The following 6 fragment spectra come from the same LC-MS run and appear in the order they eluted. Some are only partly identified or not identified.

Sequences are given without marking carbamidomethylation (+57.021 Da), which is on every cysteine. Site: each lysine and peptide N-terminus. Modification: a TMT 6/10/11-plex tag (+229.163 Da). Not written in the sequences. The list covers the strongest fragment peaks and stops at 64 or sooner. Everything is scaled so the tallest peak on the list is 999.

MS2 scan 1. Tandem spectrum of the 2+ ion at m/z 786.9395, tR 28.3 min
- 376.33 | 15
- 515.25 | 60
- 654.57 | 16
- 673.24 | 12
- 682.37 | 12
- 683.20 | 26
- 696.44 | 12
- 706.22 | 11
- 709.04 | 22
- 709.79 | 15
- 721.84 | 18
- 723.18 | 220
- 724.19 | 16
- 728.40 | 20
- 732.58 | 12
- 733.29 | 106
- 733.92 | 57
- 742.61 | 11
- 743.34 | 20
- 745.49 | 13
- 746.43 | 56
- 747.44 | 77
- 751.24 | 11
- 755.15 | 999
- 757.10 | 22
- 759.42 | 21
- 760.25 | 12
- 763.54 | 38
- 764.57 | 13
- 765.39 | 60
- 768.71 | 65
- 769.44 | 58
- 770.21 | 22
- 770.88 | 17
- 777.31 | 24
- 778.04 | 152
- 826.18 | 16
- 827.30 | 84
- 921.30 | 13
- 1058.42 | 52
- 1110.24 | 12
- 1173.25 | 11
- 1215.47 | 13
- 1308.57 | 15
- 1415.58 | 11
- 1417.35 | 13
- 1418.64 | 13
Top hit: VADHSGQVSSK (0.90)
Labelled peaks: 515.25 = b3; 759.42 = y5-18; 777.31 = y5; 778.04 = prec-18^2; 1058.42 = y8

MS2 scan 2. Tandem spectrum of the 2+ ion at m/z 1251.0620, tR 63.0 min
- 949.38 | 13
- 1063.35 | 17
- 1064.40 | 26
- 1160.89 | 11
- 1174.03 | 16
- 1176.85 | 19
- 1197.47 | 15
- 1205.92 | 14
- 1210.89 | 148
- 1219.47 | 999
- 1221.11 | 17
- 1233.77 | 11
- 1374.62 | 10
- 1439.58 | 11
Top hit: EGICGSCAM[Oxidation]NINGGNTLACTR (0.60)
Labelled peaks: 1064.40 = b8

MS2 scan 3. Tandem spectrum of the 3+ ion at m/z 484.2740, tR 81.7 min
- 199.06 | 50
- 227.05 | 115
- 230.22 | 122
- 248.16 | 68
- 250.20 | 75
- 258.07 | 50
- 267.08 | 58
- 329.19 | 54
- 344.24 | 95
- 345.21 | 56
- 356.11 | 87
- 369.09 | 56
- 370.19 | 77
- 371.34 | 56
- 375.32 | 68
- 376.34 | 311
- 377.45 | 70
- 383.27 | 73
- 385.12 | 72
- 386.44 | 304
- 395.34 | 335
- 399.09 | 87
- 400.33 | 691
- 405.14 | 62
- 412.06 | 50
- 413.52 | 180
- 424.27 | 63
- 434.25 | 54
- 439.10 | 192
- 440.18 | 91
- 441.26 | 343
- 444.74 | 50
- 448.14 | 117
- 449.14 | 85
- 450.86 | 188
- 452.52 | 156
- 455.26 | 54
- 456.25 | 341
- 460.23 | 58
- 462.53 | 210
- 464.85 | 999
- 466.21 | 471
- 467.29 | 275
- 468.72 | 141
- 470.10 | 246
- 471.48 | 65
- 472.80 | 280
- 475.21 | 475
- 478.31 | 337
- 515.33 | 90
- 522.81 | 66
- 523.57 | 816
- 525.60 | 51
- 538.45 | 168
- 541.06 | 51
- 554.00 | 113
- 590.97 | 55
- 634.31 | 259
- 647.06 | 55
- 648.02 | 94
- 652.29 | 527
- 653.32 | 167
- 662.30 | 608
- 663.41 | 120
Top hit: DGLFHEFK (0.99)
Labelled peaks: 376.34 = y1; 377.45 = y1 13C; 395.34 = y4^2; 400.33 = b5^2; 464.85 = b6^2; 468.72 = y5^2; 478.31 = prec-18^3; 515.33 = b3; 523.57 = y2; 538.45 = b7^2; 554.00 = y7^2; 652.29 = y3; 653.32 = y3 13C; 662.30 = b4; 663.41 = b4 13C

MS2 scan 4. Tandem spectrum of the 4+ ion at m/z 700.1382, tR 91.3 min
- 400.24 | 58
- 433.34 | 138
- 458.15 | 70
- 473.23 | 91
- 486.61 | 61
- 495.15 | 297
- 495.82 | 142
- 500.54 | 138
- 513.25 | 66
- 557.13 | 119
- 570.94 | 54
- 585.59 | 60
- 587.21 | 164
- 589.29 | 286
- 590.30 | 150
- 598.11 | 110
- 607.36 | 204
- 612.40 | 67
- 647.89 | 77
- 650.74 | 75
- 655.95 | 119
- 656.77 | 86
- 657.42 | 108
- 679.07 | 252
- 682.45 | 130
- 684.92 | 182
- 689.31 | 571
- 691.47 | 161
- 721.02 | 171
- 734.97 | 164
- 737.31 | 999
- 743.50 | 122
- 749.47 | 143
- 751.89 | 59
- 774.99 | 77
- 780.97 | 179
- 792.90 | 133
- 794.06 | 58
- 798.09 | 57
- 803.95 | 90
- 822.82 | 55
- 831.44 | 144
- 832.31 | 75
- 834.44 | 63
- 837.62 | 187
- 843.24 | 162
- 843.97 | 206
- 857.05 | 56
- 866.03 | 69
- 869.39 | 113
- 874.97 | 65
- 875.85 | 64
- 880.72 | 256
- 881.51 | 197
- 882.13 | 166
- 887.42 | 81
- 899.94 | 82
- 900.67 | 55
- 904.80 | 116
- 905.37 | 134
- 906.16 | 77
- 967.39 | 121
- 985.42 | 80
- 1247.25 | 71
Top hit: LDRNTGLITVQGPVDREDLSTLR (0.99)
Labelled peaks: 500.54 = b7^2; 589.29 = y5; 607.36 = b9^2; 655.95 = b16^3; 721.02 = b11^2; 737.31 = b18^3; 743.50 = y13^2; 749.47 = b12^2; 780.97 = y21^3; 792.90 = y14^2; 798.09 = b13^2; 803.95 = b20^3; 834.44 = y15-18^2; 837.62 = b21^3; 869.39 = b6-17 or b22-18^3; 899.94 = y16^2; 905.37 = b15^2

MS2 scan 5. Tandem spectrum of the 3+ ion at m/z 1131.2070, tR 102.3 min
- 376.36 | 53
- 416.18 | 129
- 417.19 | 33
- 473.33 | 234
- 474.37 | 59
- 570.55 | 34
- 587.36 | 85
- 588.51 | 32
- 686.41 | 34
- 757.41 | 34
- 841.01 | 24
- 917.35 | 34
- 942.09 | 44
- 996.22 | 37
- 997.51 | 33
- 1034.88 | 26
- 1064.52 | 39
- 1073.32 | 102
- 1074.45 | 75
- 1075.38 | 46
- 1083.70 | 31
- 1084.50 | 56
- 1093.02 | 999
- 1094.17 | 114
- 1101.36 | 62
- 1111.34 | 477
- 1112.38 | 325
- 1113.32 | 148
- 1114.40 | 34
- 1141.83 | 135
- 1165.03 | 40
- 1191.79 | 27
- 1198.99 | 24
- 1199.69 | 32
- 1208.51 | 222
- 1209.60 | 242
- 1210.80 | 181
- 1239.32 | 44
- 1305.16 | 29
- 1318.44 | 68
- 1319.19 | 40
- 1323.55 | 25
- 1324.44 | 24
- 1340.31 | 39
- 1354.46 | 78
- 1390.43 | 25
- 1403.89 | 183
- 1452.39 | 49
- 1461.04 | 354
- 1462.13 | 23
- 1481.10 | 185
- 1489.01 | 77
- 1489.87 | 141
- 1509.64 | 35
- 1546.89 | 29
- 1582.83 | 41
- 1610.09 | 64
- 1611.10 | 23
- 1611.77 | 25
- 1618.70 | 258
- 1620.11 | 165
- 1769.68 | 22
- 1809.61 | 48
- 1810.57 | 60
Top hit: ADQCYEDVRVSQTTWDSGFCAVNPK (0.99)
Labelled peaks: 376.36 = y1; 416.18 = b2; 417.19 = b2 13C; 473.33 = y2; 474.37 = y2 13C; 587.36 = y3; 588.51 = y3 13C; 686.41 = y4; 757.41 = y5; 841.01 = b12^2; 917.35 = y6; 942.09 = b14^2; 996.22 = b6; 1034.88 = b15^2; 1064.52 = y7; 1111.34 = b7; 1112.38 = b7 13C; 1208.51 = y9; 1323.55 = y10; 1324.44 = y10 13C; 1489.01 = y23^2; 1509.64 = y11

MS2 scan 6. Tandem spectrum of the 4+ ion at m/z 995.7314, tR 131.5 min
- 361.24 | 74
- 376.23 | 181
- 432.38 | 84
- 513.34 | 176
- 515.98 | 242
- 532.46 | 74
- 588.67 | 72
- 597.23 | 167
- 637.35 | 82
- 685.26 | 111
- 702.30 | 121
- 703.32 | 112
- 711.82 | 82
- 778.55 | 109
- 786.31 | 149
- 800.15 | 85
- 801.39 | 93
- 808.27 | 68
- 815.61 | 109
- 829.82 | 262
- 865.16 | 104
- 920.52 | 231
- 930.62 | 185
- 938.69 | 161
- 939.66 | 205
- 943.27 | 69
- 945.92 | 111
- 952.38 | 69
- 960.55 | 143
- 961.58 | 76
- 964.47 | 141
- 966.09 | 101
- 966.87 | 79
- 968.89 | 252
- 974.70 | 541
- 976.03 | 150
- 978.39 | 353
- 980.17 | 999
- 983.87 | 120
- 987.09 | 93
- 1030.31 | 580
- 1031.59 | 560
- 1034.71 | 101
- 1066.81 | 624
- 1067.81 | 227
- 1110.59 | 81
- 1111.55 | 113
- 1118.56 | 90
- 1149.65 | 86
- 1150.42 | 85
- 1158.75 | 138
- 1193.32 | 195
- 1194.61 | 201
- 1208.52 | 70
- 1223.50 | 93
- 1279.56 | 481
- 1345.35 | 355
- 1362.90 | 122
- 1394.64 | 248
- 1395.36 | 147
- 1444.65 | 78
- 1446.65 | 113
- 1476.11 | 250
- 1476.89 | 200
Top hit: AVQGM[Oxidation]LDFDYVCSRDEPSVAAMVYPFTGDHK (0.90)
Labelled peaks: 376.23 = y1; 513.34 = y2; 597.23 = y8^2; 685.26 = y4; 786.31 = y5; 943.27 = b7-17; 960.55 = b7; 961.58 = b7 13C; 1030.31 = y7; 1066.81 = b16^2; 1149.65 = b18-18^2; 1158.75 = b18^2; 1193.32 = y8; 1208.52 = b19^2; 1279.56 = b21^2; 1394.64 = b23^2; 1476.11 = b24^2

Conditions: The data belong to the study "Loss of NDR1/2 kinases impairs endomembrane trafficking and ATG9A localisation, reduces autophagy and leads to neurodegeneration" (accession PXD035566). The sample material stems from Mus musculus. Recorded for this sample: strain: C57BL/6J background; material: hippocampus; time: postnatal day 20; extract: total proteome (phospho-enrichment flow-through), high-pH reversed-phase fraction; tmt mix: 5 control and 5 Ndr1/2 double knockout hippocampi; fraction: high-pH fraction 4. Proteolysis: trypsin. Fragmentation: CID; instrument: Orbitrap Eclipse. Fragment m/z values are accurate only to about 0.5.